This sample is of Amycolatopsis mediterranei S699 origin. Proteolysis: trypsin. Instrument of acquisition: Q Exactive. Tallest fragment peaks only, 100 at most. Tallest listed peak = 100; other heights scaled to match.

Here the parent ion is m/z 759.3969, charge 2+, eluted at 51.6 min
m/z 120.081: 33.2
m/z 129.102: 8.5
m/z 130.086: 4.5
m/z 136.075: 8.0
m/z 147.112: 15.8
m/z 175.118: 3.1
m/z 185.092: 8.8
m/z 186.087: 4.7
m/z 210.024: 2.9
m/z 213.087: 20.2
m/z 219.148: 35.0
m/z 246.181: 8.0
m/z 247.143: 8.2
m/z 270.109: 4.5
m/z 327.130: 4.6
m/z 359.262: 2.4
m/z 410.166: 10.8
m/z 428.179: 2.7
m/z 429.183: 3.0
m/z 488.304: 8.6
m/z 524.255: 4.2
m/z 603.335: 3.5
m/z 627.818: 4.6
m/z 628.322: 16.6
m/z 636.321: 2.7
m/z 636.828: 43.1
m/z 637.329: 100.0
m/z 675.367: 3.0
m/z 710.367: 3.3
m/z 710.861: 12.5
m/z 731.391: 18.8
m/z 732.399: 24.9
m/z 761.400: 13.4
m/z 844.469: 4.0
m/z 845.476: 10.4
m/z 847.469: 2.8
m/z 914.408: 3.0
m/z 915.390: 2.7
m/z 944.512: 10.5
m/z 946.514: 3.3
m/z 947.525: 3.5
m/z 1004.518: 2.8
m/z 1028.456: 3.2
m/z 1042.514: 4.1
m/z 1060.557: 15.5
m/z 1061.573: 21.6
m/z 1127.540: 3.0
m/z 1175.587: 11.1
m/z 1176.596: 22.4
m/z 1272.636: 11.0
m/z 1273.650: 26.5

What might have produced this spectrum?
VFPDGGTIGADELVK (confidence 99%)

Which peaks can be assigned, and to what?
147.112  y1
246.181  y2
359.262  y3
488.304  y4
603.335  y5
731.391  y7
844.469  y8
636.321  y13++
247.143  b2
1272.636  b13
129.102  y1-H2O
130.086  y1-NH3
627.818  y13-NH3++
219.148  a2
270.109  int(PDG)
327.130  int(PDGG)
428.179  int(PDGGT)
120.081  Imm-F

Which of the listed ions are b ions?
b2 and b13.